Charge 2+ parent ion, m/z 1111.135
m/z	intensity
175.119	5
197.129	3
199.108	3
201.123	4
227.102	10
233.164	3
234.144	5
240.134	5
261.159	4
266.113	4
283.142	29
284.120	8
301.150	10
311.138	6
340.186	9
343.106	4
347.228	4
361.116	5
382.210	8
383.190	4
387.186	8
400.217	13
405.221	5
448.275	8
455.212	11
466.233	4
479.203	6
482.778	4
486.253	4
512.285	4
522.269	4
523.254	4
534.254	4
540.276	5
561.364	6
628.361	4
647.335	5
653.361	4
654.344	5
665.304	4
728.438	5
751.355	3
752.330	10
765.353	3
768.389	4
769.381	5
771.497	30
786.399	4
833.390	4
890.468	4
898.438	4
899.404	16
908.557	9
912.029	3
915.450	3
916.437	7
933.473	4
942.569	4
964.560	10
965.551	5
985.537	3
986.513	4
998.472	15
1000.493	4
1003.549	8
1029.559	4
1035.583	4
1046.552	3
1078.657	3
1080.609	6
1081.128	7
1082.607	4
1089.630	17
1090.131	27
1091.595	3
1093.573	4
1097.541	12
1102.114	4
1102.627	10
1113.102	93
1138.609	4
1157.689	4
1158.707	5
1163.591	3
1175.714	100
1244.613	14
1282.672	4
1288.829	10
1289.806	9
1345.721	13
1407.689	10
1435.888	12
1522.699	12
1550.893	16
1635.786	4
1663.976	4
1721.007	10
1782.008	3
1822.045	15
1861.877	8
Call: [Carbamyl]-Q[Deamidated]KVTGLDFIPGLHPILTLSK
ID confidence: 0.99
Modifications: carbamylation on the N-terminus and deamidation on Q1 | Molecular formula: C103H169N25O29 | Species: Homo sapiens | Precursor neutral mass: 2220.255 Da | Residues the ladder does not order: Q1-K2, G11-L12, P14-I15, S19-K20
Peak assignments:
mz,ion
201.123,int. VT
233.164,int. FI-CO
234.144,y2
261.159,int. FI
283.142,b2-H2O
284.120,b2-NH3
301.150,b2
347.228,y3
382.210,b3-H2O
383.190,b3-NH3
387.186,int. TGLD
400.217,b3
448.275,y4
540.276,b5-H2O
561.364,y5
653.361,b6-H2O
654.344,b6-NH3
768.389,b7-H2O
769.381,b7-NH3
771.497,y7
786.399,b7
908.557,y8
915.450,b8-H2O
916.437,b8-NH3
933.473,b8
1029.559,b19-NH3(2+)
1046.552,b9
1078.657,y10
1102.114,p-H2O(2+)
1102.627,p-NH3(2+)
1157.689,y11-H2O
1175.714,y11
1550.893,y14
1663.976,y15
1721.007,y16
1822.045,y17

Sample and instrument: Material from Homo sapiens was analysed. Experimental condition: strain: LoVo. Protein cleavage by trypsin. Fragmentation | HCD.